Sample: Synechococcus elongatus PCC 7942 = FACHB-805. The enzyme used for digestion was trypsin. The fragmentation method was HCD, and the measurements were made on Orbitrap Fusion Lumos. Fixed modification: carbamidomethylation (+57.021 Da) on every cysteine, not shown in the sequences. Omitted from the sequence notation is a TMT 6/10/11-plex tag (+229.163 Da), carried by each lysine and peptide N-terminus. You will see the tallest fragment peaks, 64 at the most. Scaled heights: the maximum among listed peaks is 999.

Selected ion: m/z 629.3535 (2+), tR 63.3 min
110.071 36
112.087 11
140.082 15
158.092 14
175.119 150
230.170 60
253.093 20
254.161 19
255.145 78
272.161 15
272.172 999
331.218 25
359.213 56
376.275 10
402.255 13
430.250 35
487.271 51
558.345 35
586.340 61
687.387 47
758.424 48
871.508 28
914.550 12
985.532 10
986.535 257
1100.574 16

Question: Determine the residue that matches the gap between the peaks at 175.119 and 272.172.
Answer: For a gap of 97.053, the match is proline (P), with residue mass 97.053.

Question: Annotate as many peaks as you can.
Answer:
175.119 → y1 +R
272.172 → y2 +P
359.213 → b1 +E
430.250 → b2 +A
487.271 → b3 +G
586.340 → b4 +V
687.387 → b5 +T
758.424 → b6 +A
871.508 → b7 +L
986.535 → b8 +D
158.092 → y1-NH3
254.161 → y2-H2O
255.145 → y2-NH3
331.218 → a1
402.255 → a2
558.345 → a4
272.161 → int. VTA
112.087 → imm(R-NH3)
230.170 → intact tag

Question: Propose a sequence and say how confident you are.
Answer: EAGVTALDPR (0.99)